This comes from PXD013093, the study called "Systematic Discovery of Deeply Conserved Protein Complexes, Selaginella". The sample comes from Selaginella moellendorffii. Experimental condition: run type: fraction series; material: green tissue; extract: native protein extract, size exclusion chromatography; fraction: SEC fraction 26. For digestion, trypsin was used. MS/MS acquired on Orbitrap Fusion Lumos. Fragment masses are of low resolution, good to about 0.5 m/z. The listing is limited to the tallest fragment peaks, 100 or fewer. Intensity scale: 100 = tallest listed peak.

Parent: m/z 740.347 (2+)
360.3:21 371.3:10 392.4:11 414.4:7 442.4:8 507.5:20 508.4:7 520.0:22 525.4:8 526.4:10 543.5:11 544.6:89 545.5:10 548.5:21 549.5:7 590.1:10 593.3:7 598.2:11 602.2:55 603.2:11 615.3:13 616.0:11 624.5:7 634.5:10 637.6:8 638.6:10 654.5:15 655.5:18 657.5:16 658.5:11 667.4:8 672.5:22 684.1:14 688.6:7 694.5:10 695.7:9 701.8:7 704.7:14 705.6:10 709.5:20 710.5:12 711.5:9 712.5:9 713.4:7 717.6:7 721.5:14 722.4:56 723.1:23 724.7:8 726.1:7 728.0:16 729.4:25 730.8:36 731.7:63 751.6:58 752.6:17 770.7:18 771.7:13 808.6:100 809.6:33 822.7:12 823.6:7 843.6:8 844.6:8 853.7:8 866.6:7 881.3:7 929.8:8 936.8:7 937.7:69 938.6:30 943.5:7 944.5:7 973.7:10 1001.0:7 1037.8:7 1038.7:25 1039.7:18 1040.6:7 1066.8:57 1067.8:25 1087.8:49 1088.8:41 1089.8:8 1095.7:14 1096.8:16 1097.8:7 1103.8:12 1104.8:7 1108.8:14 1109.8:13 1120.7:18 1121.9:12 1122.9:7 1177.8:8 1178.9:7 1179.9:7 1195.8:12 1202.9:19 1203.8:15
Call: LGNEEEGPFFGGAR - high, 99%
Elemental formula: C65H94N18O22; Calculated monoisotopic mass: 1478.6790 Da; Cleavages seen: 9 of 13; Precursor neutral mass: 1478.679 Da; Stretches of unproven order: G2-N3, P8-F9, G12-R14
Identified fragments:
* 360.3 = y4
* 507.5 = y5
* 751.6 = y7
* 808.6 = y8
* 937.7 = y9
* 1066.8 = y10
* 1195.8 = y11
* 684.1 = y13^2
* 414.4 = b4
* 543.5 = b5
* 672.5 = b6
* 729.4 = b7
* 973.7 = b9
* 1120.7 = b10
* 1177.8 = b11
* 525.4 = b5-H2O
* 526.4 = b5-NH3
* 655.5 = b6-NH3
* 712.5 = b7-NH3
* 654.5 = y6 or b6-H2O
* 731.7 = precursor-H2O^2
* 508.4 = y5 M+1
* 752.6 = y7 M+1
* 809.6 = y8 M+1
* 938.6 = y9 M+1
* 1067.8 = y10 M+1
* 1121.9 = b10 M+1
* 1178.9 = b11 M+1